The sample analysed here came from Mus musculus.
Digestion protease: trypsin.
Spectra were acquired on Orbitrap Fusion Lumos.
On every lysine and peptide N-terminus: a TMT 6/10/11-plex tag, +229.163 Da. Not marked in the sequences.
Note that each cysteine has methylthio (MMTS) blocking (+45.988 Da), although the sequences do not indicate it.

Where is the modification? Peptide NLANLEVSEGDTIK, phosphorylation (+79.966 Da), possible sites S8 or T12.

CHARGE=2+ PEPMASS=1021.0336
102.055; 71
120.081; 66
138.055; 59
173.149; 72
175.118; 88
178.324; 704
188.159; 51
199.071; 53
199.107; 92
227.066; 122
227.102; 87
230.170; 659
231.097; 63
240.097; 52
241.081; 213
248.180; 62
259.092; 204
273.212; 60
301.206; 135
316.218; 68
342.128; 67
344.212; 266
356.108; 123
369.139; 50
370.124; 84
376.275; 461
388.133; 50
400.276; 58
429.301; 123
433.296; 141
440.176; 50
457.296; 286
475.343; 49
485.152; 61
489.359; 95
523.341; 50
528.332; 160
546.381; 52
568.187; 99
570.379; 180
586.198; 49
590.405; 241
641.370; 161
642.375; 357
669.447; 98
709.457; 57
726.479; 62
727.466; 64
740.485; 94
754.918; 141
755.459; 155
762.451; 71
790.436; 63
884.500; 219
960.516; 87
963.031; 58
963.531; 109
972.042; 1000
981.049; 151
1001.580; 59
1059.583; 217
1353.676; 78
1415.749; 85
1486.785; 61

Judged by y3 at 590.405 and y5 at 762.451, the fit is to S8 and not to T12. Result: site S8, NLANLEVS[Phospho]EGDTIK.

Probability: 0.99
Peak assignments:
376.275,y1
489.359,y2
590.405,y3
762.451,y5
344.212,b1
457.296,b2
528.332,b3
642.375,b4
755.459,b5
884.500,b6
960.516,y7-H3PO4
1059.583,y8-H3PO4
1415.749,y11-H3PO4
1486.785,y12-H3PO4
1353.676,b11-H3PO4
316.218,a1
429.301,a2
727.466,a5
972.042,p-H3PO4(2+)
102.055,Imm-E
230.170,whole tag